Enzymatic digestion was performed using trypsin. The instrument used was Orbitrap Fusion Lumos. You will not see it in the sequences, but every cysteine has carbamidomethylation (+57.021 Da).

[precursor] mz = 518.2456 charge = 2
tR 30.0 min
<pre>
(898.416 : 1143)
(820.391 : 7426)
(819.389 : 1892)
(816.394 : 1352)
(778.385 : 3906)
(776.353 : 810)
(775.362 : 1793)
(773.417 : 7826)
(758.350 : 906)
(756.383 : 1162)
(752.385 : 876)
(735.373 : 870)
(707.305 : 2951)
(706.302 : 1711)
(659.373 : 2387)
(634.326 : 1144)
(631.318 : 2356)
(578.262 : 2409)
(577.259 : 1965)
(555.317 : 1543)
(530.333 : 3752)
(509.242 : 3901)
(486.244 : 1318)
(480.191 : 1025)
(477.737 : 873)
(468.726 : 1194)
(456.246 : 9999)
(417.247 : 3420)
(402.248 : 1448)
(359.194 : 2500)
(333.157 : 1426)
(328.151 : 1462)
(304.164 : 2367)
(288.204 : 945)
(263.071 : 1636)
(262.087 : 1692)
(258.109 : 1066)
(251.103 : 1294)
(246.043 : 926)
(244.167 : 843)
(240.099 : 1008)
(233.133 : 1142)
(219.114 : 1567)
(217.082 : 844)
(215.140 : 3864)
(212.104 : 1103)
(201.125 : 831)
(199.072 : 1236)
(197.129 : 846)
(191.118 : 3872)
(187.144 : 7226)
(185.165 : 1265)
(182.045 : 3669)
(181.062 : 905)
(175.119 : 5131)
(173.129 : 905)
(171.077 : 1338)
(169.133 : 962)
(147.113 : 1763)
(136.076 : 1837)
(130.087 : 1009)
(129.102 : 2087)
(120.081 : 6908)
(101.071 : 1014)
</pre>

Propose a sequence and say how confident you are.
  DM(+15.99)NELIER, firm, 99%

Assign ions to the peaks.
* 175.119 = y1
* 199.072 = b2-CH4SO
* 263.071 = b2
* 304.164 = y2
* 417.247 = y3
* 486.244 = parent-CH4SO^2+
* 509.242 = parent-H2O^2+
* 530.333 = y4
* 659.373 = y5
* 756.383 = y6-NH3
* 773.417 = y6